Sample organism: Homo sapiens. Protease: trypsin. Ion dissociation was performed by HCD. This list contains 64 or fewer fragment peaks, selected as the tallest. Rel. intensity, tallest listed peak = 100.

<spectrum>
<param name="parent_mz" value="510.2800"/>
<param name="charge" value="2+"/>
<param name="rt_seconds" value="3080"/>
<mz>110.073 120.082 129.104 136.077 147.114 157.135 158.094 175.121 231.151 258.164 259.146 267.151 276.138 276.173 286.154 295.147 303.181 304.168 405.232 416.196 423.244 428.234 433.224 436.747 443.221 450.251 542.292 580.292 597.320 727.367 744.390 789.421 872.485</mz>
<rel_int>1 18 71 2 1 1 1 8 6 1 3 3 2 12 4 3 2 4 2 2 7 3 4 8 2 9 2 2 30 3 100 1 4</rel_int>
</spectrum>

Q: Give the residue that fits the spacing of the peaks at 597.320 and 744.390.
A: The distance between the peaks is 147.070, which fits the residue mass of phenylalanine (F), 147.068.

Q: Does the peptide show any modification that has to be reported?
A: Nope.

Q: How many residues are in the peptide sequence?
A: It contains 7 residues.

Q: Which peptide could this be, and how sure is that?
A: FKFFFQR
Estimated confidence: near certain, 99%

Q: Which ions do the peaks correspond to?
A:
120.082 → imm F
158.094 → y1-NH3
175.121 → y1
258.164 → b2-H2O
259.146 → b2-NH3
267.151 → int(FF-CO)
276.138 → int(FQ)
276.173 → b2
286.154 → y2-NH3
295.147 → int(FF)
303.181 → y2
405.232 → b3-H2O
423.244 → b3
428.234 → y6-NH3++
433.224 → y3-NH3
436.747 → y6++
450.251 → y3
580.292 → y4-NH3
597.320 → y4
727.367 → y5-NH3
744.390 → y5
872.485 → y6

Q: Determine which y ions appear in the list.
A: y1, y2, y3, y4, y5 and y6.

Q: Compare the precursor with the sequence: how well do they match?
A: With a calculated m/z of 510.2767, the error comes to +6.4 ppm.

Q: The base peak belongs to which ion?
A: m/z 744.390 is y5: the last 5 residues (FFFQR), charge 1+.